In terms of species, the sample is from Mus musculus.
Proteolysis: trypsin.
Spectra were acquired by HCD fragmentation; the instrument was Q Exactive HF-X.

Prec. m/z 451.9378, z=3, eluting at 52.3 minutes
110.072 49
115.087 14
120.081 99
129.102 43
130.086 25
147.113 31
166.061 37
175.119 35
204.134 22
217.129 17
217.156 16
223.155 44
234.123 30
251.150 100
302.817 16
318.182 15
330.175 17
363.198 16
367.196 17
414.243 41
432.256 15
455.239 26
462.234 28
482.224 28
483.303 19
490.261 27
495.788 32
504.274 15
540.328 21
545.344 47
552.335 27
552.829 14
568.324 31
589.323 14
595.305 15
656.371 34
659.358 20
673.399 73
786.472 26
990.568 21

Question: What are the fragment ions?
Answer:
m/z 147.113: y1
m/z 432.256: y3
m/z 545.344: y4
m/z 673.399: y5
m/z 786.472: y6
m/z 990.568: y8
m/z 495.788: y8 2+
m/z 552.335: y9 2+
m/z 251.150: b2
m/z 568.324: b5
m/z 129.102: y1-H2O
m/z 130.086: y1-NH3
m/z 414.243: y3-H2O
m/z 656.371: y5-NH3
m/z 223.155: a2
m/z 540.328: a5
m/z 318.182: LGF internal
m/z 455.239: HLGF internal
m/z 110.072: imm. H
m/z 120.081: imm. F

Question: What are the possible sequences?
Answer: LHLGFIQIREK
Assignment confidence: almost certain

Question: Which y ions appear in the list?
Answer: y1, y3, y4, y5, y6, y8 and y9.

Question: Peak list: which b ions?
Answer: b2 and b5.